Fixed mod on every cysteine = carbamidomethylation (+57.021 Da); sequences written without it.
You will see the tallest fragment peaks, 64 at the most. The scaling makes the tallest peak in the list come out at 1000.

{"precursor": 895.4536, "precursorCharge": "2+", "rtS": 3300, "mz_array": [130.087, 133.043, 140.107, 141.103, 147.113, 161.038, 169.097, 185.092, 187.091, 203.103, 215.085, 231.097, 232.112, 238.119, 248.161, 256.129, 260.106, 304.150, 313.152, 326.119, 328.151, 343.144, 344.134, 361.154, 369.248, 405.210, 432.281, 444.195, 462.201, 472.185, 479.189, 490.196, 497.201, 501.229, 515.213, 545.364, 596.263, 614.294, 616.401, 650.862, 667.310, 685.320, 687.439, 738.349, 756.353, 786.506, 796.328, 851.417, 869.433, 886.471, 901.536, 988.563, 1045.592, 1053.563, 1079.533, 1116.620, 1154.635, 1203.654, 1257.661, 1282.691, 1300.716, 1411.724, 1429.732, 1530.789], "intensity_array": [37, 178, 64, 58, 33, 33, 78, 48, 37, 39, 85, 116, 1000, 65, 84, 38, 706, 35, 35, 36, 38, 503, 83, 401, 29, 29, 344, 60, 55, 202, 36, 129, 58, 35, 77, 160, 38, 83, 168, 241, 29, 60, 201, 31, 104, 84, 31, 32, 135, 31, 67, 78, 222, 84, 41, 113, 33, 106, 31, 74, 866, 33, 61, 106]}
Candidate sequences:
- CVTEPSAGSDVAAIK[Propionyl]TK (prob. 0.90)
Modified residues: propionylation on K15 | Theoretical neutral mass: 1788.8928 Da | Bonds covered: 15 of 16
Assignments: [(130.09, "y1-NH3"), (133.04, "a1"), (147.11, "y1"), (185.09, "int. PS"), (203.10, "int. TE-CO"), (231.10, "int. TE"), (232.11, "a2"), (238.12, "int. PSA-H2O"), (248.16, "y2"), (256.13, "int. PSA"), (260.11, "b2"), (313.15, "int. PSAG"), (328.15, "int. TEP"), (343.14, "b3-H2O"), (361.15, "b3"), (369.25, "int. AIK[Propionyl]"), (432.28, "y3"), (462.20, "a4"), (472.19, "b4-H2O"), (490.20, "b4"), (515.21, "int. PSAGSD"), (545.36, "y4"), (616.40, "y5"), (650.86, "y13++"), (687.44, "y6"), (786.51, "y7"), (901.54, "y8"), (988.56, "y9"), (1045.59, "y10"), (1116.62, "y11"), (1203.65, "y12"), (1282.69, "y13-H2O"), (1300.72, "y13"), (1411.72, "y14-H2O"), (1429.73, "y14"), (1530.79, "y15")]

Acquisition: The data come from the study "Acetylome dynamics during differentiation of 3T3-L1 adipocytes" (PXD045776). The sample is from Mus musculus. Sample details: strain: 3T3-L1; material: differentiating adipocyte cells; extract: acetyl-lysine peptide immunoaffinity enrichment. The digest was prepared with trypsin. Acquisition instrument: Q Exactive HF.